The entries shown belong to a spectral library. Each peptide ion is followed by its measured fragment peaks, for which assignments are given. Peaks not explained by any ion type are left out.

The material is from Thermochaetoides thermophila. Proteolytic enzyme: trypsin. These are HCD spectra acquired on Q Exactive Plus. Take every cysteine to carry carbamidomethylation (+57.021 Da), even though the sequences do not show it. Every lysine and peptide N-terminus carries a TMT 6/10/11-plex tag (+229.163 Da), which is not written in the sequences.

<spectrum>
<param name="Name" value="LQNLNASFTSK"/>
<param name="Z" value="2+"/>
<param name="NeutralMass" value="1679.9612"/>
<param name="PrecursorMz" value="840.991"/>
<m_z>120.080 230.170 315.259 343.254 376.275 463.306 471.312 564.355 585.353 670.443 698.440 711.423 798.455 812.479 831.981 832.479 869.494 883.519 970.554 983.534 1096.617 1210.657 1211.659 1338.721</m_z>
<RelativeIntensity>195 999 176 322 442 177 137 114 192 101 131 86 156 213 103 370 104 129 109 187 113 103 118 134</RelativeIntensity>
<label>"immonium F" "cleaved tag" "a1" "b1" "y1" "y2" "b2" "y3" "b3" "a4" "b4" "y4" "y5" "b5" "precursor-18(2+)" "precursor-17(2+)" "y6" "b6" "b7" "y7" "y8" "y9" "y9 iso1" "y10"</label>
</spectrum>
Confidence: 0.90